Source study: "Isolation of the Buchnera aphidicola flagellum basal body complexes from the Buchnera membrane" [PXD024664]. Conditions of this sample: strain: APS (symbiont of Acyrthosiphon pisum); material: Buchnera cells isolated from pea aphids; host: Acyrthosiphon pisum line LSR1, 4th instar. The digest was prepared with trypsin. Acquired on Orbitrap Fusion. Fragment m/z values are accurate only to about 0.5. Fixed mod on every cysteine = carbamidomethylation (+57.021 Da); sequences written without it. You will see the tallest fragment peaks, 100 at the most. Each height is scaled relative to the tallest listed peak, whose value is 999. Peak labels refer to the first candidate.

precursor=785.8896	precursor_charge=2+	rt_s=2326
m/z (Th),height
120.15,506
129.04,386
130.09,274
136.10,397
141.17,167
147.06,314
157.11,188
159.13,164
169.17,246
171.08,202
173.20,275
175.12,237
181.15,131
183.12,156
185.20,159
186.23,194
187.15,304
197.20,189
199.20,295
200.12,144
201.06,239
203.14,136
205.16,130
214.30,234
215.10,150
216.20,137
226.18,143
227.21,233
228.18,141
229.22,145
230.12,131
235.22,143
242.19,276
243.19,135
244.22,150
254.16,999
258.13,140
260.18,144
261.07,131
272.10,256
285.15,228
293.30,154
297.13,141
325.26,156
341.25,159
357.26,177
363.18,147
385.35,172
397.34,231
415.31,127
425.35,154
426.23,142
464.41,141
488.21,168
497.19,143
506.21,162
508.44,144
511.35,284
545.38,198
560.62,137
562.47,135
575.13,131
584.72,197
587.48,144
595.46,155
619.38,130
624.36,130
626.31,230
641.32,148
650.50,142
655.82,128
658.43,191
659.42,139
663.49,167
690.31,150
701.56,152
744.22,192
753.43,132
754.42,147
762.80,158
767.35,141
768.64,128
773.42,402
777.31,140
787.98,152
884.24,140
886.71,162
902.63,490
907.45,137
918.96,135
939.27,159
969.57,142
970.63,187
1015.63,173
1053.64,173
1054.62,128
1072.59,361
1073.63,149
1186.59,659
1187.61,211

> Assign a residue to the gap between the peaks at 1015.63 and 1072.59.
Observed difference: 56.96. Matching residue: glycine (G). Residue mass: 57.02.

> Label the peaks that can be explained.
{"imm F": 120.15, "imm Y": 136.10, "b2-H2O": 141.17, "y1": 147.06, "b2": 159.13, "a3": 244.22, "b3-H2O": 254.16, "b3": 272.10, "b4": 385.35, "y3": 397.34, "y8^2+": 508.44, "y4": 511.35, "y5": 626.31, "y11^2+": 650.50, "y6": 773.42, "y7": 902.63, "y8": 1015.63, "y9": 1072.59, "y9 isotope": 1073.63, "y10": 1186.59, "y10 isotope": 1187.61}

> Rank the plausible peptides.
{"GTLINGLEFDNSYK": 0.99}